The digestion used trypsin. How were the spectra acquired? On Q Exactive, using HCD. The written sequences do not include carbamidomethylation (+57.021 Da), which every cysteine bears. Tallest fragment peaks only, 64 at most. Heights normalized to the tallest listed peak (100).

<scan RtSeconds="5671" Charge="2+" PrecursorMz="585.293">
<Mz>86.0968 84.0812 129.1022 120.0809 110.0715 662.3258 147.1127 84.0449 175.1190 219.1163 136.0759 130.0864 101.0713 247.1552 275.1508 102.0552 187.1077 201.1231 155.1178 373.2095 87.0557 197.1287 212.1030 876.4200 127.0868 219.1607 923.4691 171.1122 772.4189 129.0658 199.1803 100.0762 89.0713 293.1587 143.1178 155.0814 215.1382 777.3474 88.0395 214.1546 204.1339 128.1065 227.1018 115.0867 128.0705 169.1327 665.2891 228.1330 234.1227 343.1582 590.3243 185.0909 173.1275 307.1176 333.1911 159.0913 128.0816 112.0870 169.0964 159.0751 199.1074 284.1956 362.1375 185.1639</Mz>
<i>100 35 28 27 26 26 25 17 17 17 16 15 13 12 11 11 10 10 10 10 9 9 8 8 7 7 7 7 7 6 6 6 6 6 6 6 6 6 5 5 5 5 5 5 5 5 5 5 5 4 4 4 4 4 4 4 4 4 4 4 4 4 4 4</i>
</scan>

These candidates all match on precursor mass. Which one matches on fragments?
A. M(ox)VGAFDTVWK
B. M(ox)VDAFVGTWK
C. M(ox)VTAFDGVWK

Candidate B: M(ox)VDAFVGTWK. Matched b and y ions per candidate: 3 for A, 5 for B and 3 for C.

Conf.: 0.90
Identified fragments:
84.0812: K-NH3 immonium
88.0395: D immonium
120.0809: F immonium
129.1022: y1-H2O+
130.0864: y1-NH3+
147.1127: y1+
159.0913: W immonium
219.1163: a2+
333.1911: y2+
362.1375: b3+
590.3243: y5+
923.4691: y8+